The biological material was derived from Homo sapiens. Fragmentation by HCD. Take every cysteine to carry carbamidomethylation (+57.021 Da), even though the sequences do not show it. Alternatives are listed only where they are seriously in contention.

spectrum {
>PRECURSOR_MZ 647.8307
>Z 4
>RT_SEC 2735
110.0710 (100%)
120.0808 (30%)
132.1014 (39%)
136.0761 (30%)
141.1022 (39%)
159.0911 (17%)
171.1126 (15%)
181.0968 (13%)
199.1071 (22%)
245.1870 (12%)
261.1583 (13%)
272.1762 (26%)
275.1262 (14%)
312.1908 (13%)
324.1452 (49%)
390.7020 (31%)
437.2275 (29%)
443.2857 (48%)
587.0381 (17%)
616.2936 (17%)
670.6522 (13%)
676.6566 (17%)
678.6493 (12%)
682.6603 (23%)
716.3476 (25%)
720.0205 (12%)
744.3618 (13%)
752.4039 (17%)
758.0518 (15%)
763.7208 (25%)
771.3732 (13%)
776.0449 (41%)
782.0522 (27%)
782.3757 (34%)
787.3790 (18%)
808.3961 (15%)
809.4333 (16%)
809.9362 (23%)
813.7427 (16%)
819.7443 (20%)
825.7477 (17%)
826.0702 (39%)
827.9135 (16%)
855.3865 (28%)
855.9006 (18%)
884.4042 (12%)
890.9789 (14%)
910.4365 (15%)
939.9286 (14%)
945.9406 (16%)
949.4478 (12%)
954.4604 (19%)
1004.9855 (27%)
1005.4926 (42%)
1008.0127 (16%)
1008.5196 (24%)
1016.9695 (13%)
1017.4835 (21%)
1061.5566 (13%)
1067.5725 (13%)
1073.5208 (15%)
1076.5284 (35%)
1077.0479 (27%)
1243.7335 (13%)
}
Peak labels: [(110.0710, "imm H"), (120.0808, "imm F"), (132.1014, "y1"), (136.0761, "imm Y"), (159.0911, "imm W"), (245.1870, "y2"), (272.1762, "a2"), (312.1908, "int(PTL)"), (437.2275, "b3"), (443.2857, "y4"), (752.4039, "y13^2"), (763.7208, "y19^3"), (782.0522, "b19^3"), (808.3961, "b6"), (809.4333, "y14^2"), (809.9362, "y14^2 13C"), (819.7443, "b20^3"), (825.7477, "y20^3"), (890.9789, "y15^2"), (1004.9855, "b16^2"), (1005.4926, "b16^2 13C"), (1008.0127, "y17^2"), (1008.5196, "y17^2 13C"), (1073.5208, "b17^2"), (1076.5284, "y18^2")]
Matches:
1. IWHHSFYNELRVAPEEHPTLL (99%)
Modifications: none
Molecular formula: C121H174N32O32
Calculated monoisotopic mass: 2587.2972 Da
Error: -1.3 ppm
Observed mass: 2587.294 Da
Residues whose order the peaks leave open: S5-F6, E9-E16, P18-T19